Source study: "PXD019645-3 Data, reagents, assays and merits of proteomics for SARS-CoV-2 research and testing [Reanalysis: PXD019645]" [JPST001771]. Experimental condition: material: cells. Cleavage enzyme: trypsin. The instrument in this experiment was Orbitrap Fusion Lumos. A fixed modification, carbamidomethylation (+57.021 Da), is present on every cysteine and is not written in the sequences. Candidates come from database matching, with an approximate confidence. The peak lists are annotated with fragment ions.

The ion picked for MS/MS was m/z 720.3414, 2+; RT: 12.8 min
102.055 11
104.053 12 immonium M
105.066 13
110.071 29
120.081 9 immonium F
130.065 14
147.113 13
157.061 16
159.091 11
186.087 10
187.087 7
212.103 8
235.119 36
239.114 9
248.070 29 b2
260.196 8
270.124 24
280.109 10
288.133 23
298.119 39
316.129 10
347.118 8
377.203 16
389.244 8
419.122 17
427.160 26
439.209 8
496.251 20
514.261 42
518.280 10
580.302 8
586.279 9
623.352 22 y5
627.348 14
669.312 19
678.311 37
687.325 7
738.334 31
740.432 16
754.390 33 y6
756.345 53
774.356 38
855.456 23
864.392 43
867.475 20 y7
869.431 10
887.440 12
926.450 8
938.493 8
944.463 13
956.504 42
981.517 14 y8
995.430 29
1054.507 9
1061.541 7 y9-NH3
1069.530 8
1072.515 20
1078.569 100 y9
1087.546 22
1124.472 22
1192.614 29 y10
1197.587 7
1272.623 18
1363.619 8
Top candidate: SCNPNLMSFITR [confident]
Modifications: only the fixed ones; Share of listed intensity explained: 22%; Cleavages seen: 6 of 11